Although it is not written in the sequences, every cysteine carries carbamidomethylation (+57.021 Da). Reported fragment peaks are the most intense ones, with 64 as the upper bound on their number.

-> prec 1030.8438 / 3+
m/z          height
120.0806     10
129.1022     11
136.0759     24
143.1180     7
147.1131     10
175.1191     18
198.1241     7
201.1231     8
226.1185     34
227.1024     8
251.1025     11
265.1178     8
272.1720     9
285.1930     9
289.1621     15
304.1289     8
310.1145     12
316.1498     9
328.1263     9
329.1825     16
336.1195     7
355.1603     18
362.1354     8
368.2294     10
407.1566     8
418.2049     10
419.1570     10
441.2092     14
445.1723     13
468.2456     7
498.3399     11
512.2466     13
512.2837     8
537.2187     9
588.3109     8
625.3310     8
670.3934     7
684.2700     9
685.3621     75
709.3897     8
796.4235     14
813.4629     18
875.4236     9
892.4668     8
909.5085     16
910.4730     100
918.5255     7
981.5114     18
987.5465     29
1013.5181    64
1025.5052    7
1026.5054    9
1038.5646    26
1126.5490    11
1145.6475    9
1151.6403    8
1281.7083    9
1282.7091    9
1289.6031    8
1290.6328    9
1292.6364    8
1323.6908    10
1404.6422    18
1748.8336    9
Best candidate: KAEPQELLQLDGYTVDYTDPQPGLEGGR via the M+1 peak
Match confidence: 0.55
Could also be: KAEPQELLQ(deam)LDGYTVDYTDPQPGLEGGR (prob. 0.35)
Species: Homo sapiens
Observed mass: 3089.510 Da (M+1 peak)
Peaks accounted for (first sequence):
- 136.0759: Imm-Y
- 175.1191: y1
- 289.1621: y3
- 316.1498: TVD internal
- 329.1825: b3
- 336.1195: DGY internal
- 355.1603: EPQ internal
- 418.2049: y4
- 468.2456: PQEL internal
- 588.3109: y6
- 685.3621: y7
- 709.3897: PQELLQ internal
- 796.4235: b7
- 909.5085: b8
- 910.4730: y9
- 1025.5052: y10
- 1026.5054: y10 13C
- 1126.5490: y11
- 1289.6031: y12
- 1404.6422: y13

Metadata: Species: Homo sapiens. Experimental condition: clinical group: histologically normal; time: fetal; material: brain; extract: basic reversed-phase peptide fractionation; method: basic reversed-phase fractionation, LTQ Orbitrap Elite; fraction: 04. The peptides result from digestion with trypsin. Note that fragmentation was by HCD.